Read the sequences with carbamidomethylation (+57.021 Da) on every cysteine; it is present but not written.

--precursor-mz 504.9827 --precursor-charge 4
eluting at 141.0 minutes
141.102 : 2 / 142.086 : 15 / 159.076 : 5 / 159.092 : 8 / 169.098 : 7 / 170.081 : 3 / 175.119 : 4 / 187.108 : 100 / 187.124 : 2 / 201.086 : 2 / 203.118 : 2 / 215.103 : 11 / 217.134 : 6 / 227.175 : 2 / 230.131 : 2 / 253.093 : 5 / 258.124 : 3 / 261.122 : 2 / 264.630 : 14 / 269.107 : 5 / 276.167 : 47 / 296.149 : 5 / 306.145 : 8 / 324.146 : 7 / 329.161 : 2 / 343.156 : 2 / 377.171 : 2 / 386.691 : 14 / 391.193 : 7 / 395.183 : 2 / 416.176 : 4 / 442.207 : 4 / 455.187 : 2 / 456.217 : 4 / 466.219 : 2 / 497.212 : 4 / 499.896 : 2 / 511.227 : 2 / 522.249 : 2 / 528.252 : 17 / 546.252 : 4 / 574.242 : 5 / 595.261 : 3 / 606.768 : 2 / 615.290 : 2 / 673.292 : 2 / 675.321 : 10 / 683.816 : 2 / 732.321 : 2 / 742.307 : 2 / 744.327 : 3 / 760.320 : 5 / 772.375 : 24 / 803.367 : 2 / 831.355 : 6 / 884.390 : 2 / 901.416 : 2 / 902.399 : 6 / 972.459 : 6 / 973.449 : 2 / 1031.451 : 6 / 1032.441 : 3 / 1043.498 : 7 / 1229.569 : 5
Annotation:
175.119  y1
276.167  y2
391.193  y3
528.252  y4
264.630  y4(2+)
675.321  y5
772.375  y6
386.691  y6(2+)
901.416  y7
972.459  y8
1043.498  y9
522.249  y9(2+)
1229.569  y10
615.290  y10(2+)
683.816  y11(2+)
456.217  y11(3+)
499.896  y12(3+)
215.103  b2
511.227  y4-NH3
329.161  y5-H2O(2+)
884.390  y7-NH3
442.207  y7-H2O(2+)
187.108  a2
159.076  SA internal
201.086  AE internal
230.131  WA-CO internal
253.093  HD internal
258.124  WA internal
269.107  MH internal
296.149  HW-CO internal
306.145  SAF internal
324.146  HW internal
395.183  HWA internal
416.176  FMH internal
455.187  MHW internal
466.219  HWAA internal
497.212  PFHD internal
159.092  Imm-W
Peptide: DVSAFMHWAAEPFHDTR
Estimated probability: 99%
Runners-up: none
Modified residues: none
Formula: C91H125N25O26S
Theoretical neutral mass: 2015.8948 Da
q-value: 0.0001
Protein match: Cytochrome c domain-containing protein (cyc-1, Q18853)
Position in protein: 221-237
Taxon: Caenorhabditis elegans
Neutral mass: 2015.902 Da
Order not shown by the fragments: D1-V2, S3-F5

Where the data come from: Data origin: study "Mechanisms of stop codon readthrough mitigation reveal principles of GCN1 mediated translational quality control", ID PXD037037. Species listed for the study: Caenorhabditis elegans and Homo sapiens. The protein sample was treated with trypsin for digestion. Acquisition details: instrument Q Exactive HF, fragmentation HCD.